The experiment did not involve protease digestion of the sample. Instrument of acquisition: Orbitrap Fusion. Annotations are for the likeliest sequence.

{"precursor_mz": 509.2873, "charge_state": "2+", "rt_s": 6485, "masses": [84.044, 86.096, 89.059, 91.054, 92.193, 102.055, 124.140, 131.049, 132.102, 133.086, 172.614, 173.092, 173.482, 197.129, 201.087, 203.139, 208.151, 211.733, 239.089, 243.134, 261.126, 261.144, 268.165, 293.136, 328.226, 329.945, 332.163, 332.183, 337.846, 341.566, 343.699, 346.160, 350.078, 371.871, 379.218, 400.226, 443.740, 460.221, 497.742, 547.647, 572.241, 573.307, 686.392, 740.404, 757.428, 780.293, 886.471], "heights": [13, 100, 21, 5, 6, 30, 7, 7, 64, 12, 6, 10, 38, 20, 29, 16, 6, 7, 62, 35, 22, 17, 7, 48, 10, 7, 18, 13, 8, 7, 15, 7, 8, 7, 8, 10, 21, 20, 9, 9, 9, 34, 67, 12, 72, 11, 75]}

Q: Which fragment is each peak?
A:
* 132.10 = y1 +L
* 261.14 = y2 +E
* 332.18 = y3 +A
* 261.13 = b2 +M(ox)L
* 332.16 = b3 +A
* 460.22 = b4 +Q
* 573.31 = b5 +L
* 686.39 = b6 +L
* 757.43 = b7 +A
* 886.47 = b8 +E
* 243.13 = y2-H2O
* 197.13 = b2-CH4SO
* 268.17 = b3-CH4SO
* 740.40 = b7-NH3
* 173.09 = internal AE-CO
* 201.09 = internal AE
* 84.04 = immonium E-H2O
* 86.10 = immonium L/I
* 102.06 = immonium E

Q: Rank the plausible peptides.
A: M(ox)LAQLLAEL (confidence 99%)

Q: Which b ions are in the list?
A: b2, b3, b4, b5, b6, b7 and b8.

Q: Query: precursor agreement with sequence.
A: theoretical_mz=509.2861; error=+2.4 ppm.

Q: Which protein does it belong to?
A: Cell division cycle-associated 7-like protein (CDCA7L, Q96GN5), residues 227 to 235.